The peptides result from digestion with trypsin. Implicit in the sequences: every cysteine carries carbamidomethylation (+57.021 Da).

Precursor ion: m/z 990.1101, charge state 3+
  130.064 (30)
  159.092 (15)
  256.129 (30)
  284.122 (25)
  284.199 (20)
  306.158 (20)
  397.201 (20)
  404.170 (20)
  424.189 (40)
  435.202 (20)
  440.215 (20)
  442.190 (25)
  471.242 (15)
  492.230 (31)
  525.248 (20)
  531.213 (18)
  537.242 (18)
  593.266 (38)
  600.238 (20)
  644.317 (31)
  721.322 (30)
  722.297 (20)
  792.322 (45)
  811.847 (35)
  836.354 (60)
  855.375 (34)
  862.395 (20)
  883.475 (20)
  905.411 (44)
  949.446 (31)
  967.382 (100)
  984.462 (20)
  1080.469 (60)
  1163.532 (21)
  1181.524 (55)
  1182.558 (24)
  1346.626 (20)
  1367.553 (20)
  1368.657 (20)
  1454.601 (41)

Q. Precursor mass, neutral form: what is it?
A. The value is 2967.308 Da, the product of (m/z − 1.00728) and 3.

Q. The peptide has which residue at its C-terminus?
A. Arginine (R).

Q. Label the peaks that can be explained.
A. {"306.158": "y2", "435.202": "y3", "492.230": "y4", "593.266": "y5", "721.322": "y6", "836.354": "y7", "967.382": "y8", "1080.469": "y9", "1181.524": "y10", "862.395": "y15²⁺", "792.322": "b7", "905.411": "b8", "1346.626": "b13", "1163.532": "y10-H2O", "256.129": "int(GTP)", "284.122": "int(GPE)", "159.092": "imm(W)"}

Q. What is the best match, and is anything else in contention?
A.
1. NFPSSCVLGPEGTPASWTLMDQTGEMR | 99%